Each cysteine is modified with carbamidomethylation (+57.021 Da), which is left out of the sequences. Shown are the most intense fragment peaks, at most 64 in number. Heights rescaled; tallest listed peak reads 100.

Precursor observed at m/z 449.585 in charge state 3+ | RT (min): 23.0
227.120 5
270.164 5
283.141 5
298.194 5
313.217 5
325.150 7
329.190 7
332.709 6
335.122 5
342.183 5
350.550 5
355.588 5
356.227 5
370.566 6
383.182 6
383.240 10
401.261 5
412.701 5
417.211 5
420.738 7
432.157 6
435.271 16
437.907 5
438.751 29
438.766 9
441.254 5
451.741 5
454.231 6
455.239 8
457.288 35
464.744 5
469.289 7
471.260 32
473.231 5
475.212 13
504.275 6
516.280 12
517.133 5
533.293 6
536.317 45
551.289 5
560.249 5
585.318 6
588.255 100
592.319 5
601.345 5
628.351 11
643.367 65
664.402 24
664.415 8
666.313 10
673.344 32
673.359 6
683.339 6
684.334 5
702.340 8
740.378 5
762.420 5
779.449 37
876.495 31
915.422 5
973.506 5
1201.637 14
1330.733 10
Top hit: KQVDPDKTLFR, 0.99
Monoisotopic mass: 1345.7354 Da
Share of listed intensity explained: 34%
Cleavages seen: 6 of 10
Source protein: Penicillin-binding protein (CCNA_02190, A0A0H3CA22)
Protein positions: 144-154
Species: Caulobacter vibrioides
Observed mass: 1345.733 Da
Fragment ions:
227.120 5 unassigned
270.164 5 unassigned
283.141 5 unassigned
298.194 5 unassigned
313.217 5 unassigned
325.150 7 unassigned
329.190 7 unassigned
332.709 6 y5²⁺
335.122 5 unassigned
342.183 5 unassigned
350.550 5 unassigned
355.588 5 unassigned
356.227 5 b3
370.566 6 unassigned
383.182 6 unassigned
383.240 10 unassigned
401.261 5 unassigned
412.701 5 unassigned
417.211 5 unassigned
420.738 7 unassigned
432.157 6 unassigned
435.271 16 y3
437.907 5 unassigned
438.751 29 y7²⁺
438.766 9 unassigned
441.254 5 unassigned
451.741 5 unassigned
454.231 6 b4-NH3
455.239 8 unassigned
457.288 35 unassigned
464.744 5 unassigned
469.289 7 unassigned
471.260 32 b4
473.231 5 unassigned
475.212 13 unassigned
504.275 6 b9-H2O²⁺
516.280 12 unassigned
517.133 5 unassigned
533.293 6 unassigned
536.317 45 y4
551.289 5 b5-NH3
560.249 5 unassigned
585.318 6 unassigned
588.255 100 unassigned
592.319 5 unassigned
601.345 5 unassigned
628.351 11 unassigned
643.367 65 unassigned
664.402 24 unassigned
664.415 8 y5
666.313 10 b6-NH3
673.344 32 unassigned
673.359 6 unassigned
683.339 6 b6
684.334 5 unassigned
702.340 8 unassigned
740.378 5 unassigned
762.420 5 y6-NH3
779.449 37 y6
876.495 31 y7
915.422 5 unassigned
973.506 5 y8-H2O
1201.637 14 y10-NH3
1330.733 10 unassigned

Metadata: The analysed material came from Caulobacter vibrioides NA1000. Recorded for this sample: strain: NA1000; material: whole cells. Protease for the digest: trypsin. Mass spectrometer used: timsTOF Pro.